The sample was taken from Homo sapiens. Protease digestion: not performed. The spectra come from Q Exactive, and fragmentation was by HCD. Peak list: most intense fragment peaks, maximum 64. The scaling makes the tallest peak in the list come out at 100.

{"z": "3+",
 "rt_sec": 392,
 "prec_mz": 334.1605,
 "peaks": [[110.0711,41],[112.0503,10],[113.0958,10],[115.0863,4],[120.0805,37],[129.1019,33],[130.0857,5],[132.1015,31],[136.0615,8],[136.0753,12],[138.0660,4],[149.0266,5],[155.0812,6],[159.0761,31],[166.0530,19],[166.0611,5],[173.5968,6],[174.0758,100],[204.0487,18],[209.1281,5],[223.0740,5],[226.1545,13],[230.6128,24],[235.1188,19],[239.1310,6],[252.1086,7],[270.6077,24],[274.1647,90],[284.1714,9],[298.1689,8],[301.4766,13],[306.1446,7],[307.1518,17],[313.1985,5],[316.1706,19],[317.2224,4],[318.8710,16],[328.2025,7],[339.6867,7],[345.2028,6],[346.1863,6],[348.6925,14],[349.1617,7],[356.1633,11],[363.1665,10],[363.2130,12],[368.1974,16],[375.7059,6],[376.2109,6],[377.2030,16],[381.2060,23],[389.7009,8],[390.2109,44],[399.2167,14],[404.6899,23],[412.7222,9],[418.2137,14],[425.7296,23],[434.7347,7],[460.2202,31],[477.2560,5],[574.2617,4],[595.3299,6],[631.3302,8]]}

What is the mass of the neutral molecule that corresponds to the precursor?
First m/z − 1.00728, then × 3: 999.460 Da.

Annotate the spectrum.
166.0530 [y1], 223.0740 [y2], 226.1545 [b2], 363.2130 [b3], 477.2560 [b4], 239.1310 [b4^2], 631.3302 [b6], 316.1706 [b6^2], 389.7009 [b7^2], 418.2137 [b8^2], 159.0761 [y2-CH4SO], 306.1446 [y3-CH4SO], 363.1665 [y4-CH4SO], 460.2202 [y5-CH4SO], 574.2617 [y6-CH4SO], 209.1281 [b2-NH3], 345.2028 [b3-H2O], 346.1863 [b3-NH3], 173.5968 [b3-NH3^2], 349.1617 [int. PHN], 110.0711 [imm(H)], 120.0805 [imm(F)]

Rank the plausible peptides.
KPHNPGFGM[+15.9949] (prob. 99%)

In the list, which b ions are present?
b2, b3, b4, b6, b7 and b8.

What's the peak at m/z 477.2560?
m/z 477.2560 is due to b4, that is, the first 4 residues (KPHN), charge 1+.

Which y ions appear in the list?
y1 and y2.

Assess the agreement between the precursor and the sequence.
Theory gives m/z 334.1605; the error is then 0.0 ppm.